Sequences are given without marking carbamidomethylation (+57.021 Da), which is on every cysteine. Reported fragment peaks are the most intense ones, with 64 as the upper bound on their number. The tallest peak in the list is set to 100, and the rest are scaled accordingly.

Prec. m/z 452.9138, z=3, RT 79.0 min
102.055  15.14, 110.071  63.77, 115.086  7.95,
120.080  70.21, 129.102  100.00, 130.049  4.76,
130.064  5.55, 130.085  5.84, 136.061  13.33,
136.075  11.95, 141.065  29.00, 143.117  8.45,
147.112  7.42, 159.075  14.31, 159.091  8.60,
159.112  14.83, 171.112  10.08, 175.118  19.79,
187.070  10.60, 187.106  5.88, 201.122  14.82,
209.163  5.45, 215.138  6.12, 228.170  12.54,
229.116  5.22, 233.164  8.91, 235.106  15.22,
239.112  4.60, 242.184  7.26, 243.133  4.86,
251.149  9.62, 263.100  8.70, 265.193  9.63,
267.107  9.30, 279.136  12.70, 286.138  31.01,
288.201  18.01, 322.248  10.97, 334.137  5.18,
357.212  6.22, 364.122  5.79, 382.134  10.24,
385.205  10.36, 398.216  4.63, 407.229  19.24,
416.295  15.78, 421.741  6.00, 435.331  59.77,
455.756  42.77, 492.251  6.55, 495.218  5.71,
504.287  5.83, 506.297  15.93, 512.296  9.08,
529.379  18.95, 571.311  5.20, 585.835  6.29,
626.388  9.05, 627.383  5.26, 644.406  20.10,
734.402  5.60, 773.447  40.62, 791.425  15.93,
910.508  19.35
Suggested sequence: ADFLHEDLKIR [99%]
Monoisotopic mass: 1355.7197 Da
Error: -0.1 ppm
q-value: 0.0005
Taxon: Bacillus subtilis
Specificity: one end was not made by the enzyme
Ion assignments: 102.055 imm E, 110.071 imm H, 120.080 imm F, 159.075 a2, 175.118 y1, 187.070 b2, 265.193 y4 2+, 288.201 y2, 334.137 b3, 357.212 int DLK, 364.122 int HED-H2O, 382.134 int HED, 398.216 int FLH, 416.295 y3, 455.756 y7 2+, 495.218 int LHED, 512.296 y8 2+, 529.379 y4, 585.835 y9 2+, 627.383 y5-NH3, 644.406 y5, 773.447 y6, 910.508 y7

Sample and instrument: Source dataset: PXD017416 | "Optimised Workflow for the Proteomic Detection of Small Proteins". In terms of species, the sample is from Bacillus subtilis subsp. subtilis str. 168. Recorded for this sample: strain: 168 trp+; material: cells (intracellular proteins); extract: Lys-C digest; method: Q Exactive, HCD. Fragment ions were generated by HCD.